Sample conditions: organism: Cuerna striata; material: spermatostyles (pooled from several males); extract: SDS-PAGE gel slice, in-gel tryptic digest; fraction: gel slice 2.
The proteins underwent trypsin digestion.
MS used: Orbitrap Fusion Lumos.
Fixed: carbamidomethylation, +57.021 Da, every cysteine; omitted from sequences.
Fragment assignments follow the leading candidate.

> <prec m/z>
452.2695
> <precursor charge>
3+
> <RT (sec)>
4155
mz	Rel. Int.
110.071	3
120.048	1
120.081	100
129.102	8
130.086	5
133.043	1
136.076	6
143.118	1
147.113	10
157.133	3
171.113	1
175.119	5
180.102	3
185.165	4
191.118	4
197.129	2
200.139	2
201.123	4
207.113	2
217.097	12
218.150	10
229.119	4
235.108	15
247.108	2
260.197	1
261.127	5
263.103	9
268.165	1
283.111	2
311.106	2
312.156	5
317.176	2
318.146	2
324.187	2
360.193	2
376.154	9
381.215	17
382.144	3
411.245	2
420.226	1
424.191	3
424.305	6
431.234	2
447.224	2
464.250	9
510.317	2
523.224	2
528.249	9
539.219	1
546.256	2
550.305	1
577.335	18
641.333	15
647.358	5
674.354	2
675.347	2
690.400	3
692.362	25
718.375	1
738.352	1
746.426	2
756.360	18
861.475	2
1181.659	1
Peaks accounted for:
110.07	imm(H)
175.12	y(1)
268.17	b(3)
324.19	y(5)^2
411.25	y(3)
431.23	y(7)^2
510.32	y(4)
861.48	y(7)
Leading candidate: LPGLIDVHVHVR (probable)
Modifications: none; Elemental formula: C62H103N19O15; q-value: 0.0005; Protein match: carbamoyl-phosphate synthase (glutamine-hydrolyzing) (g.24310, A0A1B6FKJ3); Protein positions: 323-334; Measured neutral mass: 1353.787 Da; Residues whose order the peaks leave open: L1-G3, D6-V7, H10-V11